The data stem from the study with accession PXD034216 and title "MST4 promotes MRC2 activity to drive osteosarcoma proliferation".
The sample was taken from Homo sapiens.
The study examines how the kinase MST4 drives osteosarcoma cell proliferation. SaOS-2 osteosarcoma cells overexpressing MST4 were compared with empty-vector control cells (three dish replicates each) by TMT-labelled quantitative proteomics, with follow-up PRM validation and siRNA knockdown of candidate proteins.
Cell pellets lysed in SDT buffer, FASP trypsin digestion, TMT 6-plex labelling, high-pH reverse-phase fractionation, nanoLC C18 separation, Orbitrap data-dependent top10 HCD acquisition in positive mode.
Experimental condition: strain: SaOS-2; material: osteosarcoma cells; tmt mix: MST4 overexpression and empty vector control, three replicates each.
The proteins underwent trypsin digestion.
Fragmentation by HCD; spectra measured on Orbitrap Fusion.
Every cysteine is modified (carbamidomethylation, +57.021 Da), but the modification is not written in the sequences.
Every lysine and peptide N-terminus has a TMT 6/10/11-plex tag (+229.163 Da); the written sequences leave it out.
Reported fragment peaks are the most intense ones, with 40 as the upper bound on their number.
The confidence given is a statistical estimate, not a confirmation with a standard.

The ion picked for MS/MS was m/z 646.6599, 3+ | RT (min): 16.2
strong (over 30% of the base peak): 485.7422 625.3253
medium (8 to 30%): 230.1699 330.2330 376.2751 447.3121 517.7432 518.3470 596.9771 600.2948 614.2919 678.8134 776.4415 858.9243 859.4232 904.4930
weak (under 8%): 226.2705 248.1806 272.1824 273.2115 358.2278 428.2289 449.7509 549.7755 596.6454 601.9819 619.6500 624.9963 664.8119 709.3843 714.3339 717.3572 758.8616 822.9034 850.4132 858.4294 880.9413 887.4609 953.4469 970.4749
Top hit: QM(ox)REEDQEEAAK
Match probability: 99%
Other possibilities: nothing close
Modified residues: oxidation on M2; Molecular formula: C73[13C]8H134N20[15N]2O30S; Explained intensity: 49%; Backbone bonds with an ion: 7 of 11; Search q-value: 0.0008; From protein: Ribosome biogenesis regulatory protein homolog (RRS1, Q15050); Position in protein: 291-302; Taxon: Homo sapiens; Observed mass: 1936.958 Da; Stretches of unproven order: R3-D6
Ions assigned:
230.1699	whole tag
330.2330	a1+
358.2278	b1+
376.2751	y1+
447.3121	y2+
517.7432	b6++
518.3470	y3+
625.3253	p-CH4SO+++
717.3572	y10++
776.4415	y5+
887.4609	y6-NH3+
904.4930	y6+
970.4749	b6-CH4SO+